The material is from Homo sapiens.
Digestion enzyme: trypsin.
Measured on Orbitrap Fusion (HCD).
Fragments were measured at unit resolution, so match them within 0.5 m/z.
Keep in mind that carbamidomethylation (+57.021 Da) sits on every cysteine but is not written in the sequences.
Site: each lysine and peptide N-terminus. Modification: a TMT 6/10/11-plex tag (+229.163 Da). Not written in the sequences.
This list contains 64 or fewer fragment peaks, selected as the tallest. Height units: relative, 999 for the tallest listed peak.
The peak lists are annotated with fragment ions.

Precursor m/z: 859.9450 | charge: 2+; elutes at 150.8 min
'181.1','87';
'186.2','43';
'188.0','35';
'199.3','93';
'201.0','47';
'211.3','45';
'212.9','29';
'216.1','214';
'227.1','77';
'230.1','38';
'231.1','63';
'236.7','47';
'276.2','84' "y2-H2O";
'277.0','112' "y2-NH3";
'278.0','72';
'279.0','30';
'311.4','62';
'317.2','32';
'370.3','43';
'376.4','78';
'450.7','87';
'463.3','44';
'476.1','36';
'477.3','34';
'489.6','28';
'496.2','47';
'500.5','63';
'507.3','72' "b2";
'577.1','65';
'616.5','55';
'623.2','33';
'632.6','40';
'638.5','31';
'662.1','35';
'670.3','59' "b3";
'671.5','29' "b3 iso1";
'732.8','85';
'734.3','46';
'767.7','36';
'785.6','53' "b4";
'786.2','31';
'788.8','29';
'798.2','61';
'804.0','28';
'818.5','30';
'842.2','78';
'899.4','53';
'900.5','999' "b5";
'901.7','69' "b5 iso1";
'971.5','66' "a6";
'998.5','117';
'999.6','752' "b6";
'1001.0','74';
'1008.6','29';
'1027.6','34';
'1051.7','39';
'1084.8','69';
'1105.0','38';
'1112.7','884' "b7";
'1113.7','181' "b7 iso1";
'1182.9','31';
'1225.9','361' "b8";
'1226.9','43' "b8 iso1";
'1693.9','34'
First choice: YNYDDVLLLSQF (confidence 0.99)
Precursor error: -0.7 ppm
Explained intensity: 58%
Cleavages seen: 7 of 11
Protein: Large ribosomal subunit protein mL66 (MRPS18A, Q9NVS2)
Location: 81-92
Organism: Homo sapiens
Measured neutral mass: 1717.875 Da
Termini: one end was not made by the enzyme
Residues the ladder does not order: Y1-N2, L9-F12